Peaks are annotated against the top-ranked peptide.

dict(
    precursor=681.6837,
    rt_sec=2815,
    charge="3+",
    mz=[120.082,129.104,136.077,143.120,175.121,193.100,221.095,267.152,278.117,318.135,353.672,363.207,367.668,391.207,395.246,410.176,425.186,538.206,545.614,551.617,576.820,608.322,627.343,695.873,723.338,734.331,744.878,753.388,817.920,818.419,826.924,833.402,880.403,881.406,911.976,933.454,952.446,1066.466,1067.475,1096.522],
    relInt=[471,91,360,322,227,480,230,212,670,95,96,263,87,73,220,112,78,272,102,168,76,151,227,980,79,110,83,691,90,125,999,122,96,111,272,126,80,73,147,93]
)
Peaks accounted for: 175.121 y1 | 395.246 y6^2+ | 576.820 y9^2+ | 627.343 y10^2+ | 695.873 y11^2+ | 753.388 y12^2+ | 826.924 y13^2+ | 911.976 y15^2+ | 608.322 y15^3+ | 221.095 b2 | 278.117 b3 | 391.207 b4 | 744.878 y12-NH3^2+ | 817.920 y13-H2O^2+ | 193.100 a2 | 363.207 a4 | 120.082 immonium F | 136.077 immonium Y | 818.419 y13-H2O^2+ M+1
Ranked matches:
* GYGIFN(deam)HTYAEYRPVVR 99%
Modified residues: deamidation on N6
Chemical formula: C95H135N25O26
Monoisotopic mass: 2042.0010 Da
Backbone bonds with an ion: 9 of 16
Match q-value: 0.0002
Order not fixed by the main ion series: G1-Y2, Y9-E11, Y12-V16

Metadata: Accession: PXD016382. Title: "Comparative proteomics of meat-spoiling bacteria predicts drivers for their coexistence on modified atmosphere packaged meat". The peptides come from proteins digested with trypsin. Note that the data were acquired on Q Exactive HF-X with HCD fragmentation.